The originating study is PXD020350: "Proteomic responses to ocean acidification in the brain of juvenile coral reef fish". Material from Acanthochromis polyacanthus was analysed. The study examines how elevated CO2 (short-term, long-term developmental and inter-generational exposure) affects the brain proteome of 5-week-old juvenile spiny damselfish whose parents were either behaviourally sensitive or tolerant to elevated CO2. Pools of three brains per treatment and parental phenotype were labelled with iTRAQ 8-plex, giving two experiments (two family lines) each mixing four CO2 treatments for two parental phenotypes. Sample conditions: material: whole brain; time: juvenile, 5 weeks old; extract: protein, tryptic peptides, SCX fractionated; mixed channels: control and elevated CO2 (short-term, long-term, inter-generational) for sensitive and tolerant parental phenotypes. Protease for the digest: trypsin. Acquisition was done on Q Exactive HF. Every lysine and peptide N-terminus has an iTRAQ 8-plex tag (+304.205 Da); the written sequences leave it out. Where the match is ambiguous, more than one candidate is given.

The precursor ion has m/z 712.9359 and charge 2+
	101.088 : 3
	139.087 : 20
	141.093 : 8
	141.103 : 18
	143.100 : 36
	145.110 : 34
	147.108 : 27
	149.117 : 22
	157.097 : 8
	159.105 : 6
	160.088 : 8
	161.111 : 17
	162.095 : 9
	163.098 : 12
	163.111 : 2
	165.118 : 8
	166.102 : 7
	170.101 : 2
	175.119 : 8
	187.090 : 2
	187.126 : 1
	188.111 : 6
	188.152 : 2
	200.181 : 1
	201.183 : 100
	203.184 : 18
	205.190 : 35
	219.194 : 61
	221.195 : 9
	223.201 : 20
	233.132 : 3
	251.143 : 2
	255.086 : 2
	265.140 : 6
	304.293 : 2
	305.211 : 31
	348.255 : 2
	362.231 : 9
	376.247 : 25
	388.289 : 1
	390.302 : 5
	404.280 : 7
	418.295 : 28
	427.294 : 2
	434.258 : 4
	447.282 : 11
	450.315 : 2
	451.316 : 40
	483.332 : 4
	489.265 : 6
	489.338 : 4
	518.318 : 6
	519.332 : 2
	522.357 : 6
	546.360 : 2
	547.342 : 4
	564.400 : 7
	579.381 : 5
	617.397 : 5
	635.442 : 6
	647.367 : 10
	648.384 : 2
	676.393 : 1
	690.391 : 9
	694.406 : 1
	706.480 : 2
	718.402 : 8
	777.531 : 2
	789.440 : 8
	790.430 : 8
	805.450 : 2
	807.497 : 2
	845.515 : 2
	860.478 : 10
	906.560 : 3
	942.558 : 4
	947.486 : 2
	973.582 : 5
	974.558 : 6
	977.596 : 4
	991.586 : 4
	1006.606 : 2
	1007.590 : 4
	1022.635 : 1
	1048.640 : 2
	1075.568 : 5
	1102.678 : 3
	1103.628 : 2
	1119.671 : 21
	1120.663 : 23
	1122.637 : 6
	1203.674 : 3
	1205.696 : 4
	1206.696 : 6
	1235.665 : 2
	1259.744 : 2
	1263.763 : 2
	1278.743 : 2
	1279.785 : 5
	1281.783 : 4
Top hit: IQEDIAK
Probability: 90%
Close rivals: none close
PTMs: only the fixed ones
Molecular formula: C49[13C]14H109N15[15N]2O19
Mass error: +5.4 ppm
Matched intensity: 11%
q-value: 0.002
Species: Acanthochromis polyacanthus
Measured neutral mass: 1423.857 Da
Residues the ladder does not order: E3-D4
Fragment annotation: 390.30 = a1; 418.30 = b1; 451.32 = y1; 522.36 = y2; 546.36 = b2; 635.44 = y3; 790.43 = b4; 974.56 = b6